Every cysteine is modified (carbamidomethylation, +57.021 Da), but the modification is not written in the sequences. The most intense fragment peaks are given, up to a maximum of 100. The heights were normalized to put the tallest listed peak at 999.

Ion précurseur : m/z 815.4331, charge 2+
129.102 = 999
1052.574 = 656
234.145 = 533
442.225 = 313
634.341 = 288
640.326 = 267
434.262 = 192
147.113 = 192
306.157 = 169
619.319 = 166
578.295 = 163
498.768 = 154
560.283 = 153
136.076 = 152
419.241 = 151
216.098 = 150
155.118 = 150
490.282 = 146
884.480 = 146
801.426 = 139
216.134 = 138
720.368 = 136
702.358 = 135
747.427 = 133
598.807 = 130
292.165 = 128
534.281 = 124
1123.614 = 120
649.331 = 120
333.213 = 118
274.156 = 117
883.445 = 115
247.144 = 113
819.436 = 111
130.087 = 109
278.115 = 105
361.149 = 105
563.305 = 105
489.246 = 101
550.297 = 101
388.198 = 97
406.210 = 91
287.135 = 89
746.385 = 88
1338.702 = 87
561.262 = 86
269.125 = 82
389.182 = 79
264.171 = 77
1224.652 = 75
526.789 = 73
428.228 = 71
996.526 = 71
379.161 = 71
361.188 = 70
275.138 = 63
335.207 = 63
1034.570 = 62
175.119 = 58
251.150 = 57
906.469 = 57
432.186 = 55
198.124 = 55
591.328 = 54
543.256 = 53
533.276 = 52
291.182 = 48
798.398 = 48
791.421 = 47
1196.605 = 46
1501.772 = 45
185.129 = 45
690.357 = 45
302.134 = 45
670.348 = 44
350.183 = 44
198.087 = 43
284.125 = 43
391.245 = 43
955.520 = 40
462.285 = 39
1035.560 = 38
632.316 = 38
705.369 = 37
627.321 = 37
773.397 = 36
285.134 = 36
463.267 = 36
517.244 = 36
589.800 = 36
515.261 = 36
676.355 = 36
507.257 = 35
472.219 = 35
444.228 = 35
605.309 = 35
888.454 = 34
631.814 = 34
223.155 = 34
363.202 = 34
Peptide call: KYNTAPAHIAETVSK (prob. 99%)
PTMs: none
Calculated mass: 1628.8522 Da
Mass error: -0.4 ppm
Explained intensity: 78%
Precursor neutral mass: 1628.852 Da
Order taken from the database: none
Peak annotations:
147.11  y1+
234.15  y2+
333.21  y3+
434.26  y4+
563.31  y5+
634.34  y6+
747.43  y7+
884.48  y8+
955.52  y9+
1052.57  y10+
526.79  y10++
1123.61  y11+
1224.65  y12+
1338.70  y13+
1501.77  y14+
292.17  b2+
406.21  b3+
507.26  b4+
578.30  b5+
746.39  b7+
883.45  b8+
442.23  b8++
996.53  b9+
498.77  b9++
534.28  b10++
1196.61  b11+
598.81  b11++
649.33  b12++
129.10  y1-H2O+
130.09  y1-NH3+
216.13  y2-H2O+
1034.57  y10-H2O+
274.16  b2-H2O+
275.14  b2-NH3+
388.20  b3-H2O+
389.18  b3-NH3+
489.25  b4-H2O+
560.28  b5-H2O+
561.26  b5-NH3+
589.80  b11-H2O++
640.33  b12-H2O++
690.36  b13-NH3++
264.17  a2+
550.30  a5+
185.13  internal IA
198.09  internal NT-H2O
216.10  internal NT
223.16  internal HI-CO
251.15  internal HI
269.13  internal NTA-H2O
278.12  internal YN
284.13  internal AET-H2O
287.14  internal NTA
302.13  internal AET
306.16  internal PAH
361.15  internal YNT-H2O
379.16  internal YNT
419.24  internal PAHI
619.32  internal PAHIAE
136.08  Y immonium

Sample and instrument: The proteins had been digested by trypsin. Tandem mass spectra were obtained on Q Exactive by means of HCD fragmentation.